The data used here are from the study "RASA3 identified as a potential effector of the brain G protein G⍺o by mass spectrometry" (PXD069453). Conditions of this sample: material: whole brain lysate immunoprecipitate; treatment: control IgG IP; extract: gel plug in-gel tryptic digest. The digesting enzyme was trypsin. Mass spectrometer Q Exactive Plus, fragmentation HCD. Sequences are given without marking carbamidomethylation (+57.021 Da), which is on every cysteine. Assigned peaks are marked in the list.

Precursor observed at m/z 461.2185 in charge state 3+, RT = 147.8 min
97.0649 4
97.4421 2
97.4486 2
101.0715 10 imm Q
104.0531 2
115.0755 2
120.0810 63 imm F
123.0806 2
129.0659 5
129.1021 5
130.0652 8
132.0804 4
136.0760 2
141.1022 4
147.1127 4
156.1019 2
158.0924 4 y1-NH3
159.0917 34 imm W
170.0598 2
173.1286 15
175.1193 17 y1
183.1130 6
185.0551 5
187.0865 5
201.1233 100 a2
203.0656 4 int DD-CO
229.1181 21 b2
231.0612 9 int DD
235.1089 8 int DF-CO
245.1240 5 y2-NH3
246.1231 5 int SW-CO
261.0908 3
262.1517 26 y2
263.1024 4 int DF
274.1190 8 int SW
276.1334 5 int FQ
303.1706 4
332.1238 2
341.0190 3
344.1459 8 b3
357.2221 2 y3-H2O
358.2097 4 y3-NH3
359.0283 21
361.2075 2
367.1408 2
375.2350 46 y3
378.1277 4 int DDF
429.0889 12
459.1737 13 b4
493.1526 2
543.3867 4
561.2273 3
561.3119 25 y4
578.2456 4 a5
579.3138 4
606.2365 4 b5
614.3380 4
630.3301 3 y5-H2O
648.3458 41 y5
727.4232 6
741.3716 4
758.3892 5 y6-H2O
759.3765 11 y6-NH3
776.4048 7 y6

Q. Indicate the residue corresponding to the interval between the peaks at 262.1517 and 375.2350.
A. A gap of 113.0833 fits leucine or isoleucine (L/I), residue mass 113.0841.

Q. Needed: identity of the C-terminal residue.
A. Arginine, R.

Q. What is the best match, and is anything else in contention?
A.
1. DLDDFQSWLSR, probability 99%

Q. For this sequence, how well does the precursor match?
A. Compared with the calculated m/z (461.2176), the error amounts to +1.9 ppm.

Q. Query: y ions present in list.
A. y1, y2, y3, y4, y5 and y6.